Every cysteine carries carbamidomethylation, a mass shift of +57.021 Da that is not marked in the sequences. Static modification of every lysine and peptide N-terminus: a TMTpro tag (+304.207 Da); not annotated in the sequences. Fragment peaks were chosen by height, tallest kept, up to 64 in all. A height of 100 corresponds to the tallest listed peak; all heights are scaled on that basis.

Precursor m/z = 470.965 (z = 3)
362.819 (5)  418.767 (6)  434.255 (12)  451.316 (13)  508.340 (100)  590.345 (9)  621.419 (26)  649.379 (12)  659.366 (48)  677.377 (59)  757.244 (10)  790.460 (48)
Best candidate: EVGSIIGK (99%)
Molecular formula: C51[13C]14H113N11[15N]4O18
Monoisotopic mass: 1409.8739 Da
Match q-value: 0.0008
Observed mass: 1409.873 Da
Stretches of unproven order: V2-G3
Peaks accounted for:
434.255	b1
451.316	y1
508.340	y2
590.345	b3
621.419	y3
649.379	a4
659.366	b4-H2O
677.377	b4
790.460	b5

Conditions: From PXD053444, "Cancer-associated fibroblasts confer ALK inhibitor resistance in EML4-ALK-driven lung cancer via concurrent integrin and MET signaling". The sample derives from Homo sapiens. Experimental condition: run type: fraction series; extract: whole proteome (no phospho-enrichment); tmt channels: vehicle (DMSO) or ALK inhibitor (AL1), monoculture or coculture with fibroblasts, 4 replicates each; fraction: 18. Enzyme used for proteolysis: trypsin. Source instrument: Q Exactive.